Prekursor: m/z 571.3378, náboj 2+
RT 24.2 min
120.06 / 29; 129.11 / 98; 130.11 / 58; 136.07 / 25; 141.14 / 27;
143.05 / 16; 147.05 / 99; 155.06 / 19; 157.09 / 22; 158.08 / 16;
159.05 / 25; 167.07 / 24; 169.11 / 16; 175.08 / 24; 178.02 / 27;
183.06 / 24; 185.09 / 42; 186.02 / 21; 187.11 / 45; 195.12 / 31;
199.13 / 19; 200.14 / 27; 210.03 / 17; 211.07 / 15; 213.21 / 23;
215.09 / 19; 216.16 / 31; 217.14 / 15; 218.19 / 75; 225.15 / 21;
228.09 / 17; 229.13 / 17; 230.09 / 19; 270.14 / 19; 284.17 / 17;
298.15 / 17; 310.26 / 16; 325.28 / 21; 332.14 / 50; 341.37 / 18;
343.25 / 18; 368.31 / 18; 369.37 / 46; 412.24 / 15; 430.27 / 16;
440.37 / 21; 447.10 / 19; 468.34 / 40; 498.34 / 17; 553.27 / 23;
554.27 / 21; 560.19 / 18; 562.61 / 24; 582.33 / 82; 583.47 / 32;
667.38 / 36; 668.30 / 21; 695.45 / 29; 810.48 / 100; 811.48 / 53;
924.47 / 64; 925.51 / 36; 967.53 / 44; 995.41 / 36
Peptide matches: {"RLVVNIDNAK": "firm"}
Formula: C49H88N16O15 | Calculated monoisotopic mass: 1140.6615 Da | Error: -0.4 ppm | Bond coverage: 8 of 9 | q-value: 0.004 | Precursor neutral mass: 1140.661 Da | Cleavage: one end was not made by the enzyme
Marked peaks: a1 (129.11); y1 (147.05); y2-H2O (200.14); y2 (218.19); b2 (270.14); y3 (332.14); b3 (369.37); a4 (440.37); y4 (447.10); b4 (468.34); y5 (560.19); prec-H2O 2+ (562.61); b5 (582.33); b5 iso1 (583.47); b6 (695.45); b7 (810.48); b7 iso1 (811.48); b8 (924.47); b8 iso1 (925.51); b9 (995.41)

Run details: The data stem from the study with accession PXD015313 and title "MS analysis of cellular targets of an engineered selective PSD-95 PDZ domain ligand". Organism(s): Rattus norvegicus. Sample details: strain: Sprague-Dawley; material: brain lysate pull-down; extract: streptavidin pull-down, in-gel tryptic digest. Peptides were produced with trypsin as the protease. The instrument was Orbitrap Fusion Lumos, and the fragmentation method was HCD. Fragment masses are of low resolution, good to about 0.5 m/z.